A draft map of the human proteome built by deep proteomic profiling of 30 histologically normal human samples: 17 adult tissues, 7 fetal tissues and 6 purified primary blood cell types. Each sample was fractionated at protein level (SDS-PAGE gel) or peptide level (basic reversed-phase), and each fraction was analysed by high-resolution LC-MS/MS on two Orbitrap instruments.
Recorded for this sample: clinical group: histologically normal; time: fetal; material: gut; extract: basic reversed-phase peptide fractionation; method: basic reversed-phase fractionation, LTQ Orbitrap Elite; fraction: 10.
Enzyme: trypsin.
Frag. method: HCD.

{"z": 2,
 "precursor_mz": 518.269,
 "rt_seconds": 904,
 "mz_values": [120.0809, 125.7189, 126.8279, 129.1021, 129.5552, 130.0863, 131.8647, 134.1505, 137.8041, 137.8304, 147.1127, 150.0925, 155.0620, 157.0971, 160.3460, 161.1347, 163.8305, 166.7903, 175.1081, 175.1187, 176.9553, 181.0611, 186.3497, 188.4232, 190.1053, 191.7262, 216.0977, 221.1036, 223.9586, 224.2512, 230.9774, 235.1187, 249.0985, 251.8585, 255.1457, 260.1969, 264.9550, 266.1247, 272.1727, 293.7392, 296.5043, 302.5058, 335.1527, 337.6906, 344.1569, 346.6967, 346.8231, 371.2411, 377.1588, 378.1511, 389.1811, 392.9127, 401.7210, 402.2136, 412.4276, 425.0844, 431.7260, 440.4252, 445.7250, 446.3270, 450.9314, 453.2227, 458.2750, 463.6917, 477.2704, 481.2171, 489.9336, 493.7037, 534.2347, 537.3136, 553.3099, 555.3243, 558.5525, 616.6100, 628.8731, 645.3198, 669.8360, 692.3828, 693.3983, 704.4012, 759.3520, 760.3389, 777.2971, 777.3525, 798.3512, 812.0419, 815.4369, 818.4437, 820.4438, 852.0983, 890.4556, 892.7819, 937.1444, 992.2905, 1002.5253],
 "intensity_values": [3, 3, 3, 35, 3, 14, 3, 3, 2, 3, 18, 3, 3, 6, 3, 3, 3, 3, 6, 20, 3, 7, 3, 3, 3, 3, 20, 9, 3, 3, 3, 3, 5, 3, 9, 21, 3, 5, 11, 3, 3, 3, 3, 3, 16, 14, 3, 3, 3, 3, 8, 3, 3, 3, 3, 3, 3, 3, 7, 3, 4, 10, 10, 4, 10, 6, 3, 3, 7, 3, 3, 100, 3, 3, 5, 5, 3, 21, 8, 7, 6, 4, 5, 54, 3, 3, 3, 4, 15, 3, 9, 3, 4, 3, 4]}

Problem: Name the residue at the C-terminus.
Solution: That is arginine (R).

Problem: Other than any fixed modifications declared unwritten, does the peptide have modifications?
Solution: No, there is none to report.

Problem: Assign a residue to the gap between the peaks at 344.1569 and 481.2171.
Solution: The spacing of 137.0602 matches histidine (H), whose residue mass is 137.0589.

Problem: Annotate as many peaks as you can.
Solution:
175.1187  y1 +R
272.1727  y2 +P
371.2411  y3 +V
458.2750  y4 +S
555.3243  y5 +P
692.3828  y6 +H
346.6967  y6(2+)
820.4438  y7 +Q
216.0977  b2 +SQ
344.1569  b3 +Q
481.2171  b4 +H
255.1457  y2-NH3
537.3136  y5-H2O
337.6906  y6-H2O(2+)
401.7210  y7-H2O(2+)
402.2136  y7-NH3(2+)
453.2227  a4

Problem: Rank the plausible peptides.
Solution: SQQHPSVPR, probability 99%

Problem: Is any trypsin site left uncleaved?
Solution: There are none.

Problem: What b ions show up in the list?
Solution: b2, b3 and b4.

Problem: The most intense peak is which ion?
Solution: At m/z 555.3243 the ion is y5, which denotes the last 5 residues (PSVPR), charge 1+.